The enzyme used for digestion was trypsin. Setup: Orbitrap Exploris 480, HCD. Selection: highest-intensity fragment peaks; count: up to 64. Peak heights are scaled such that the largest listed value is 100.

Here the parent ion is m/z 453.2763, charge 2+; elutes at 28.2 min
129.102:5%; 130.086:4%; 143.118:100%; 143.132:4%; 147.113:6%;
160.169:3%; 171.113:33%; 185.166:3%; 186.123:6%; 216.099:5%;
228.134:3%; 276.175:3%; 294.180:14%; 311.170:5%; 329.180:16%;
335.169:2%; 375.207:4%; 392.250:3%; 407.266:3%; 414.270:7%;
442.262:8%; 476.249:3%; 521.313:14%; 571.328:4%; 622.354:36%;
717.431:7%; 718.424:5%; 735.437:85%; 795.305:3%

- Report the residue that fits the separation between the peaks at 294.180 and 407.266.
  Gap of 113.086 observed, consistent with residue mass 113.084 for leucine or isoleucine (L/I).

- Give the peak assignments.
  129.102 y(1)-H2O, 130.086 y(1)-NH3, 143.118 a(2), 147.113 y(1), 171.113 b(2), 216.099 int. TN, 228.134 int. NL, 294.180 y(2), 311.170 int. LTN-H2O, 329.180 int. LTN, 407.266 y(3), 442.262 int. LTNL, 476.249 int. TNLF, 521.313 y(4), 622.354 y(5), 717.431 y(6)-H2O, 718.424 y(6)-NH3, 735.437 y(6)

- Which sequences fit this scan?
  AVLTNLFK [99%]

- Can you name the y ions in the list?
  y1, y2, y3, y4, y5 and y6.

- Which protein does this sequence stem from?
  CRISPR-associated protein (CPZ25_013990, A0A4P9CA33), residues 100 to 107.

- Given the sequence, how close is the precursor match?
  The deviation from the calculated m/z of 453.2764 is -0.2 ppm.